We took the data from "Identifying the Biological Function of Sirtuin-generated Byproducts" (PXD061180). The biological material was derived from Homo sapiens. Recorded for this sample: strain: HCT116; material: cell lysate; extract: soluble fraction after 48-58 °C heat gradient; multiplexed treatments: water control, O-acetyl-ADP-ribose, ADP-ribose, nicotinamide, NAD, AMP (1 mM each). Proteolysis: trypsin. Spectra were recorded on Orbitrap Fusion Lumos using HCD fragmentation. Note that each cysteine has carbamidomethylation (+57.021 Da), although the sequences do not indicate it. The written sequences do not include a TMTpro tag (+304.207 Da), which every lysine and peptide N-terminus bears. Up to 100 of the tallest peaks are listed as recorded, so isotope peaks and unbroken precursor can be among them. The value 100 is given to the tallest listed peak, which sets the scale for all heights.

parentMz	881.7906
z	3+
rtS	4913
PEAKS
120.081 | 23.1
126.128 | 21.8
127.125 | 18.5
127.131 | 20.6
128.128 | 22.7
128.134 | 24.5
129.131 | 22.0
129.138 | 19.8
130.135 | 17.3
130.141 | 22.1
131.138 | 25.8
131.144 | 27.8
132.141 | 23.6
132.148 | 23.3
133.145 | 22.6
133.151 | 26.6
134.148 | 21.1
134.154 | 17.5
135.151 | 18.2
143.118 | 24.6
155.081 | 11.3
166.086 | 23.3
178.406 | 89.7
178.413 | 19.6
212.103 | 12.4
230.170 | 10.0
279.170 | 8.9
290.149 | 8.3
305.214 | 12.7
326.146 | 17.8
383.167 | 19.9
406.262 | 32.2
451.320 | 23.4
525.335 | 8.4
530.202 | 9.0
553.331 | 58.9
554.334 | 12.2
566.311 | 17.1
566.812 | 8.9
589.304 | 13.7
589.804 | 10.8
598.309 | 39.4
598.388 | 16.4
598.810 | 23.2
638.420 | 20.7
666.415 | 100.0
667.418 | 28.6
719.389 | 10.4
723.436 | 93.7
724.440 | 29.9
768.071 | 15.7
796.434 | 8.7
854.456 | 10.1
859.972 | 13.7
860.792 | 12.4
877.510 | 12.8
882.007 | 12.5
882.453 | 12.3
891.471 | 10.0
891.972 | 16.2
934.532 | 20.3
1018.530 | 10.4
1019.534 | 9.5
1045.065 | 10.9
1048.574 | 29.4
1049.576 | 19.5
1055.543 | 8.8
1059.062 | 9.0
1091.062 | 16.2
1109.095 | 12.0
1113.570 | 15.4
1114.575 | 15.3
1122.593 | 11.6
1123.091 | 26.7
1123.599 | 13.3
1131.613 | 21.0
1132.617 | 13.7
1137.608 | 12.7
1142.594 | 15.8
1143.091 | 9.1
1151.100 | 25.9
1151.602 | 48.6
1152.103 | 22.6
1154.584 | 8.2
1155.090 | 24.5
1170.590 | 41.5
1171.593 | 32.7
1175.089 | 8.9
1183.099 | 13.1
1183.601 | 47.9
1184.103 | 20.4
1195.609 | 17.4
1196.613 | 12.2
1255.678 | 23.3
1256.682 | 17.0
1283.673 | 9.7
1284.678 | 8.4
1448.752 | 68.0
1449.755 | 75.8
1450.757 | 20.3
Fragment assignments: y1 166.086 | y2 279.170 | y9 1018.530 | y10 1131.613 | y10^2 566.311 | y13 1448.752 | b1 406.262 | b2 553.331 | b3 666.415 | b4 723.436 | b6 877.510 | b7 934.532 | b8 1048.574 | b9 1195.609 | b14^2 891.471 | b19^2 1154.584 | b20^2 1183.099 | a2 525.335 | a3 638.420 | internal GPG 212.103 | internal PGGN 326.146 | imm. F 120.081 | intact tag 305.214 | reporter 126.128 | reporter 127.125 | reporter 127.131 | reporter 128.128 | reporter 128.134 | reporter 129.131 | reporter 129.138 | reporter 130.135 | reporter 130.141 | reporter 131.138 | reporter 131.144 | reporter 132.141 | reporter 132.148 | reporter 133.145 | reporter 133.151 | reporter 134.148 | reporter 134.154 | reporter 135.151 | b2+i 554.334 | y10^2+i 566.812 | b3+i 667.418 | b4+i 724.440 | b14^2+i 891.972 | y9+i 1019.534 | b8+i 1049.576 | y10+i 1132.617 | b9+i 1196.613 | y13+i 1449.755 | y13+2i 1450.757
Shortlist:
1) TFIGPGGNM[+15.9949]PGYLRPETAQGIF, 99%
Mods: oxidation on M9; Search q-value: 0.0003; Protein: Glycine--tRNA ligase (GARS1, P41250); Location: 284-305; Neutral mass: 2642.350 Da; Cleavage: one end was not made by the enzyme